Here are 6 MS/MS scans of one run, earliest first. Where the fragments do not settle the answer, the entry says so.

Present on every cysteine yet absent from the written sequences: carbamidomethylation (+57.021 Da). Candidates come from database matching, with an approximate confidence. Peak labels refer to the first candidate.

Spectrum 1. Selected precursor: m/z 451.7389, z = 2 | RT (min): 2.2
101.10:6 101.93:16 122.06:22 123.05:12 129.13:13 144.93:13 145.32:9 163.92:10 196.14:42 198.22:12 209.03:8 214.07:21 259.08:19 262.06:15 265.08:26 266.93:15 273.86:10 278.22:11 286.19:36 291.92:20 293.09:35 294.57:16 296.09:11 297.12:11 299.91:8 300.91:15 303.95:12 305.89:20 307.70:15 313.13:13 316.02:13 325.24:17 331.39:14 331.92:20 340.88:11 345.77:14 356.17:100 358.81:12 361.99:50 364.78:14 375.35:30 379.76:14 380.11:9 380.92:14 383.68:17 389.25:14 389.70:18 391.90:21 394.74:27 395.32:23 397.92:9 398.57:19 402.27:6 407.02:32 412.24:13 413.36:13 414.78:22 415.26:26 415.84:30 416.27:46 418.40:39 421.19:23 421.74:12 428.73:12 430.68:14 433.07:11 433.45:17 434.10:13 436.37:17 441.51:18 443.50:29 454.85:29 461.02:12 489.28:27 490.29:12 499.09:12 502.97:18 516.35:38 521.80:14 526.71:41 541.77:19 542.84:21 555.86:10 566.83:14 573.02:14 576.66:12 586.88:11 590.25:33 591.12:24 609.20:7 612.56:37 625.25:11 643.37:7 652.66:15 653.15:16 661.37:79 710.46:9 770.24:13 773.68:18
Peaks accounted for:
m/z 101.10: a1
m/z 313.13: b3
m/z 418.40: y4
m/z 489.28: y5
m/z 490.29: y5 isotope
m/z 590.25: y6
m/z 643.37: y7-18
m/z 661.37: y7
Proposed sequence: QIATAGADR
Confidence: doubtful, 25%

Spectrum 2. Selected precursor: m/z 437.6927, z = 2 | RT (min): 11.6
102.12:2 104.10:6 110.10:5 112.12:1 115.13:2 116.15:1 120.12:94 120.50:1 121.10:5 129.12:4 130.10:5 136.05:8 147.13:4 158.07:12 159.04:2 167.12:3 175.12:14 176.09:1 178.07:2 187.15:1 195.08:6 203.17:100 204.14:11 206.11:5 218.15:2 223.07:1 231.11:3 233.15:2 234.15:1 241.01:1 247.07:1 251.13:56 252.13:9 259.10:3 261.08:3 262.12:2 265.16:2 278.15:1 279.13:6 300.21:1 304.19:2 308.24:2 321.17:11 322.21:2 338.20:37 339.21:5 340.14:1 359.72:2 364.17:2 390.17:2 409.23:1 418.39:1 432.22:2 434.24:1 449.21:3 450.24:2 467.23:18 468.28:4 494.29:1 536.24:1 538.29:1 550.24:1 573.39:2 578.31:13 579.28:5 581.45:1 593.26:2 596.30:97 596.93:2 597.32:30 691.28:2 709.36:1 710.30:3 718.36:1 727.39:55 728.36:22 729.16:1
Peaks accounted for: none made
Proposed sequence: no reliable match

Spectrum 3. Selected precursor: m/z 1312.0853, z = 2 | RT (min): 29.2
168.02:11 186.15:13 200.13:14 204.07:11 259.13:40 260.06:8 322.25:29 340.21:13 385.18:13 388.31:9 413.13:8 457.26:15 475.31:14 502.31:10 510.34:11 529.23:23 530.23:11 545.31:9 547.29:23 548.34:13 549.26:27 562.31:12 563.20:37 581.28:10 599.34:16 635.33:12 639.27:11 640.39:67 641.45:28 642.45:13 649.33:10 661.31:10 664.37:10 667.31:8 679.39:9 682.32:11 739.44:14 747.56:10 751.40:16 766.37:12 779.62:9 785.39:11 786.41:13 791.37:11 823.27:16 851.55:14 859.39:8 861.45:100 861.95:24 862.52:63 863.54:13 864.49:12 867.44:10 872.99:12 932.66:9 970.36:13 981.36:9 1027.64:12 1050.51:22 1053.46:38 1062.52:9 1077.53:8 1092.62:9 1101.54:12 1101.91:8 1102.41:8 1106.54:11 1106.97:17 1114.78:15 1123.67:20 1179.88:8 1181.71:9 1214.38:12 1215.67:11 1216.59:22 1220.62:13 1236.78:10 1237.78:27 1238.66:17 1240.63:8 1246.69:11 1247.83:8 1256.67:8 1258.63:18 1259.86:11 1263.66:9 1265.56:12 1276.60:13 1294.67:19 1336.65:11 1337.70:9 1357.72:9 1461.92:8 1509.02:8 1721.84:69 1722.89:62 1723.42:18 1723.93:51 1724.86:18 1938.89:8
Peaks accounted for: none made
Proposed sequence: unknown

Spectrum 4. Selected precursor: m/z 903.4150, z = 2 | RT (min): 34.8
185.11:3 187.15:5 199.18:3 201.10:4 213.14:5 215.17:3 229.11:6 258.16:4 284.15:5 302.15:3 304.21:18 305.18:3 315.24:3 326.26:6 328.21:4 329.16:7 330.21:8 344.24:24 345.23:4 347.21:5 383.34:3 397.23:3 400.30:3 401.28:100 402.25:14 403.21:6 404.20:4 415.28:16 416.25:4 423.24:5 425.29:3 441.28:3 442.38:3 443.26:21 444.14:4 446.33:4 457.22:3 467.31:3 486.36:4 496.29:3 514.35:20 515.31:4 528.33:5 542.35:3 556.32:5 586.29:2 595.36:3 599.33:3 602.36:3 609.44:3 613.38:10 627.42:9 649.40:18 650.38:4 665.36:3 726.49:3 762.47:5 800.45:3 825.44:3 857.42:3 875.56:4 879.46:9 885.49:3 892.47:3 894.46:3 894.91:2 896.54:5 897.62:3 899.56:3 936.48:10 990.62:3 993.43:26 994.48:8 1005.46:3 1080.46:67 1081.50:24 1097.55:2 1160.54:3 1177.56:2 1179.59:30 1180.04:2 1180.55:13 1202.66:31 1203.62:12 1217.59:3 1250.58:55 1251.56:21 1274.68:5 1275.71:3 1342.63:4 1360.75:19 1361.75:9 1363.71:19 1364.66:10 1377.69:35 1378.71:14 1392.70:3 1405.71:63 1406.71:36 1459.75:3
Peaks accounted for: none made
Proposed sequence: no confident match

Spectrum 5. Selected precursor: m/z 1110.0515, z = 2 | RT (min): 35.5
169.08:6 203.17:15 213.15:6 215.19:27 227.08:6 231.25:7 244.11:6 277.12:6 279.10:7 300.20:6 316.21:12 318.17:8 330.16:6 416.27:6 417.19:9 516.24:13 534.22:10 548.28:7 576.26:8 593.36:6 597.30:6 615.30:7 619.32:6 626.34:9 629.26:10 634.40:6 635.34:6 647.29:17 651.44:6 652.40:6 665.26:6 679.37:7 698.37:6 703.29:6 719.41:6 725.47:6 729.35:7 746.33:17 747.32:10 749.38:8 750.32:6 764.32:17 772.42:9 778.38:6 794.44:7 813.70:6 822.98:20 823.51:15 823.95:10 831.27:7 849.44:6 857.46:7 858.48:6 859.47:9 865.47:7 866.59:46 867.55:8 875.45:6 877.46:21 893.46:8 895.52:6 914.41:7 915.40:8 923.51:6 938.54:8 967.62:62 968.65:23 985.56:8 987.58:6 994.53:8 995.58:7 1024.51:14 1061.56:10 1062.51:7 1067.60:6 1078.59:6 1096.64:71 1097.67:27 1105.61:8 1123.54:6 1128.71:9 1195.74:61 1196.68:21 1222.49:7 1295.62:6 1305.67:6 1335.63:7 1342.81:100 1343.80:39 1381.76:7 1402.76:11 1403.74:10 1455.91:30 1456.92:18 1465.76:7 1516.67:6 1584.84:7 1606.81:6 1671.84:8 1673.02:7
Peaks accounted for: none made
Proposed sequence: not identified

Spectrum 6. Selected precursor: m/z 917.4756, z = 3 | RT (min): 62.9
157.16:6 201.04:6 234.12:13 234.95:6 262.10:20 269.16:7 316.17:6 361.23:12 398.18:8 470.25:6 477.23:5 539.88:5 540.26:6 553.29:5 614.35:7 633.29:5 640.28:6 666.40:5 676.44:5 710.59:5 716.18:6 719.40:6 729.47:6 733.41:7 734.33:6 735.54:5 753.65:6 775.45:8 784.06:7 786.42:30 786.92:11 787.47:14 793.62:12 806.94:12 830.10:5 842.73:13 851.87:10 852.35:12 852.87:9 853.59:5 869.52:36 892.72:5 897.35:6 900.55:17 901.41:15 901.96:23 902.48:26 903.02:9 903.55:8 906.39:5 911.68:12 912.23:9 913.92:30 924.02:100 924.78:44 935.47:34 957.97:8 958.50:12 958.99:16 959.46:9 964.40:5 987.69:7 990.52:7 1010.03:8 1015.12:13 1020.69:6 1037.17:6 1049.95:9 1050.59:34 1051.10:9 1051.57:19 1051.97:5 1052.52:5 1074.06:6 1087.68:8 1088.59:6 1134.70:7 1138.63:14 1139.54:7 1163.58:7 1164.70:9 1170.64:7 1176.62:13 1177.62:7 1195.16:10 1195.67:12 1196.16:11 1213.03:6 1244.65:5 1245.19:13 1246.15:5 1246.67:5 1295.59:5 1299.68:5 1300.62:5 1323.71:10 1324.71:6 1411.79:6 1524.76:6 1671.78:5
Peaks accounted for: none made
Proposed sequence: unidentified

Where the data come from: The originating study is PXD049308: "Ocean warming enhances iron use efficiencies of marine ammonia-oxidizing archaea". The origin of the sample is Nitrosopumilus maritimus SCM1. Conditions of this sample: strain: SCM1; material: whole cells; medium: trace metal clean medium with 1 mM ammonia. Proteolytic enzyme: trypsin. The peptides were measured on Orbitrap Fusion. The fragment scans are low resolution (about ±0.5 m/z).